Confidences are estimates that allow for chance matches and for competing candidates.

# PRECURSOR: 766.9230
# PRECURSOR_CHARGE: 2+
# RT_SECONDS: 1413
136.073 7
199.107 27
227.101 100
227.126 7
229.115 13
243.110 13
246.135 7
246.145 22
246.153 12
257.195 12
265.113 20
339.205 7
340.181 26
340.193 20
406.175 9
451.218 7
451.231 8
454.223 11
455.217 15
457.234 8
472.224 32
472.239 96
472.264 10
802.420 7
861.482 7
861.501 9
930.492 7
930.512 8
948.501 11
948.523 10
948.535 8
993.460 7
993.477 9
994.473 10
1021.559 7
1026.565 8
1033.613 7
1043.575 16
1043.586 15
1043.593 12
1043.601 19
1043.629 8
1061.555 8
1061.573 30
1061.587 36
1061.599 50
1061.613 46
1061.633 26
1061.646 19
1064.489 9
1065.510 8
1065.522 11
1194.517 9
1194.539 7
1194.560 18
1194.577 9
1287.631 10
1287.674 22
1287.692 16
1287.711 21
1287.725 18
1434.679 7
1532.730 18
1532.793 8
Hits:
1) LKTLNQYSIPEIN [highly likely]
Modifications: none
Molecular formula: C69H113N17O22
Precursor error: +4.5 ppm
Backbone bonds with an ion: 4 of 12
Species: Homo sapiens
Order not fixed by the main ion series: L1-Y7, P10-E11, I12-N13
Ion assignments: 472.239 y4; 1061.599 b9; 246.145 y2; 1287.692 b11; 1043.586 b9-H2O; 455.217 y4-NH3; 229.115 y2-NH3; 948.523 b8; 406.175 internal NQY; 930.512 b8-H2O; 861.482 b7

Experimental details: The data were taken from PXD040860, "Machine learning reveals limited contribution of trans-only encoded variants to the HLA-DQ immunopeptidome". Sample from Homo sapiens. Recorded for this sample: run type: fraction series; strain: IHW09084; material: HLA-homozygous B lymphoblastoid cells; medium: RPMI with 15% fetal bovine serum and sodium pyruvate; extract: HLA-DQ-bound peptides (SPVL3 antibody affinity eluate); fraction: RP-HPLC fraction 22. Note that the peptides were measured with no protease digestion. Spectra were acquired on TripleTOF 5600.